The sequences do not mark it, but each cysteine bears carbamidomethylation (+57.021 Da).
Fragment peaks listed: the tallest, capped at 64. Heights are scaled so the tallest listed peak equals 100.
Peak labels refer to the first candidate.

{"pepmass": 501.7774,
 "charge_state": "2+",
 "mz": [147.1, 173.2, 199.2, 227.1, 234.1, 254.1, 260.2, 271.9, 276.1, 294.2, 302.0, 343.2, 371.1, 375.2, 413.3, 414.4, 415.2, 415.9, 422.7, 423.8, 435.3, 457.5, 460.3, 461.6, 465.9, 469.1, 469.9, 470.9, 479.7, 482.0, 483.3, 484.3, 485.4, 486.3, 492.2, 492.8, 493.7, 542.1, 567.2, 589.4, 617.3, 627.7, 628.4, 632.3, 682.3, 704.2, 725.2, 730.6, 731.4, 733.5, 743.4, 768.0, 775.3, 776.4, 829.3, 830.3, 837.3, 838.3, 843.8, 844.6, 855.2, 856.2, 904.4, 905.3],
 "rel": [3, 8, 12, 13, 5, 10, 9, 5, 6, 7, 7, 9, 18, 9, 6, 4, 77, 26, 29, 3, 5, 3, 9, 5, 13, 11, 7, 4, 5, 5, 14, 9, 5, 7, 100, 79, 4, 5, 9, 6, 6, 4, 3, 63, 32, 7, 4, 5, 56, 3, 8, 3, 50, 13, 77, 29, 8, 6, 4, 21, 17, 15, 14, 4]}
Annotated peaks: y(1) +K (147.1); y(2) +L (260.2); y(3) +D (375.2); y(5) +EQ (632.3); y(6) +V (731.4); y(7) +L (844.6); y(7)²⁺ (422.7); b(4) (371.1); b(7) +EQD (743.4); y(4)-NH3 (486.3); b(3)-H2O (254.1); b(7)-H2O (725.2); a(4) (343.2); p-H2O²⁺ (492.8)
Sequence: ASLVEQDLK [secure, 99%]
Modified residues: none
Chemical formula: C43H75N11O16
Calculated mass: 1001.5393 Da
Matched intensity: 32%
Bond coverage: 6 of 8
Order not fixed by the main ion series: A1-S2, E5-Q6

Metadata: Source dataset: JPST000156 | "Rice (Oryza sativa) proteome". Sample origin: Oryza sativa. The sample: material: undifferentiated cultured cells; extract: tryptic digest; fraction: SCX fraction 1. Proteins were proteolysed with trypsin. Data were collected on LTQ Orbitrap. Expect fragment mass errors of up to 0.5 m/z.